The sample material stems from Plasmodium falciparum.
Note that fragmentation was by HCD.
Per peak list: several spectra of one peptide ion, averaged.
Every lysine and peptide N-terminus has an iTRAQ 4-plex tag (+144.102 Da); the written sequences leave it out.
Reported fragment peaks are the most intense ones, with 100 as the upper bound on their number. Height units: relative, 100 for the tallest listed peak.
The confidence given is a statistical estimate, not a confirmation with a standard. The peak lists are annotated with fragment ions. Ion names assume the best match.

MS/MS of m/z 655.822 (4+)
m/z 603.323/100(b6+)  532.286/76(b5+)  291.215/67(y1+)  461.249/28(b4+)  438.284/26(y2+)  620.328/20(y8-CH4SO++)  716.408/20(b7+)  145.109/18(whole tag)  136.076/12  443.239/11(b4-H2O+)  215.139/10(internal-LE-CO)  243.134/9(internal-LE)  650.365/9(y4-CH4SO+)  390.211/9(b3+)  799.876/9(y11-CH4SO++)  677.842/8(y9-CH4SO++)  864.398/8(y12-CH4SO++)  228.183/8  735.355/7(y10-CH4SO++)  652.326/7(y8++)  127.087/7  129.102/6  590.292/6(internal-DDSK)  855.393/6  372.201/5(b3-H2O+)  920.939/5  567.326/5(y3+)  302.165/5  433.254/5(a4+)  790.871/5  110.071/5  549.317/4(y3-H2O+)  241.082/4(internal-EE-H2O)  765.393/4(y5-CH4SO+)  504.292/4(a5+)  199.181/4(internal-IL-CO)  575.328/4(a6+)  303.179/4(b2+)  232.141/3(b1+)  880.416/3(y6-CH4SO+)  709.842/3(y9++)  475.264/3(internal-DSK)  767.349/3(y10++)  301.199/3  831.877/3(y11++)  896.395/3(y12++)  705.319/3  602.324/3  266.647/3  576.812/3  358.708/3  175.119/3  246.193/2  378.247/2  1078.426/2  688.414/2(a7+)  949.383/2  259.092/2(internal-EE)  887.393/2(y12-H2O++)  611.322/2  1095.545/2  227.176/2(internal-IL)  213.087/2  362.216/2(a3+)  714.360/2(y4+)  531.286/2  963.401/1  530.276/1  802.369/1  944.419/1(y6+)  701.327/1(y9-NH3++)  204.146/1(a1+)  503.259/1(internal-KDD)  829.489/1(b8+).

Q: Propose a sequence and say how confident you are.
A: SASAAAILEEDDSKDDM(+15.99)EFK
Confidence: secure, 99%

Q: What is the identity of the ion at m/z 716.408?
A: The peak at m/z 716.408 is the ion b7+, which here means the first 7 residues (SASAAAI), charge 1+.

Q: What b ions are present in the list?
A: b1, b2, b3, b4, b5, b6, b7 and b8.

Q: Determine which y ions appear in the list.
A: y1, y2, y3, y4, y6, y8, y9, y10, y11 and y12.